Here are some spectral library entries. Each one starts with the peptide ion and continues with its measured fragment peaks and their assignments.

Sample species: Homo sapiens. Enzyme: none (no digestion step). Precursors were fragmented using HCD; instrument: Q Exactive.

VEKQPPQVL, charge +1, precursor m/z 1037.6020
115.2895, 27
129.1023, 18
226.1185, 13 = internal QP
323.1718, 13 = internal QPP
422.2393, 30 = internal PPQV
456.2825, 28 = y4
467.2607, 25 = b4-H2O
485.2723, 46 = b4
511.2521, 12
533.2720, 27
553.3350, 999 = y5
582.3257, 40 = b5
663.3823, 34
678.3913, 11
681.3918, 31 = y6
807.4350, 23 = b7
809.4860, 32 = y7
888.4906, 11 = b8-H2O
889.4835, 15 = b8-NH3
906.5048, 78 = b8
1020.5883, 24
Confidence: 99%